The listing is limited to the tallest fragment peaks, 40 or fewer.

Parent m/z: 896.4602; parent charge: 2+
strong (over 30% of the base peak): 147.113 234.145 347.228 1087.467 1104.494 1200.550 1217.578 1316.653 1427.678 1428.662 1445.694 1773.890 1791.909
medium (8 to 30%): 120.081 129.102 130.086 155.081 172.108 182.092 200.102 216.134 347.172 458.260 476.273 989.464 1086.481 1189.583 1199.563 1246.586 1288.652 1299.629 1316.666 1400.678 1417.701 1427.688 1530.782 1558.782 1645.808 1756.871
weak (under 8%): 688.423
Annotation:
147.11: y1 +K
234.15: y2 +S
347.23: y3 +L
476.27: y4 +E
688.42: y6 +LV
200.10: b2 +QA
347.17: b3 +F
989.46: b8
1104.49: b9 +D
1217.58: b10 +L
1316.65: b11 +V
1445.69: b12 +E
1558.78: b13 +L
1645.81: b14 +S
129.10: y1-H2O
130.09: y1-NH3
216.13: y2-H2O
458.26: y4-H2O
182.09: b2-H2O
1086.48: b9-H2O
1087.47: b9-NH3
1199.56: b10-H2O
1200.55: b10-NH3
1299.63: b11-NH3
1427.68: b12-H2O
1428.66: b12-NH3
172.11: a2
1189.58: a10
1288.65: a11
1417.70: a12
1530.78: a13
1791.91: precursor
120.08: immonium F
Sequences that fit:
* QAFEELRDDLVELSK: 0.99
Mods: none
Calculated monoisotopic mass: 1790.9050 Da
Precursor error: +0.4 ppm
Share of listed intensity explained: 87%
Bond coverage: 9 of 14
Order taken from the database: Q1-A2, E4-D8

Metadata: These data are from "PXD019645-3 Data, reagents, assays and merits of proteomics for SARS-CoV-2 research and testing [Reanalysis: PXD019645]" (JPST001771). Sample conditions: material: cells. Proteolytic enzyme: trypsin. The experiment used Orbitrap Fusion Lumos as its mass spectrometer.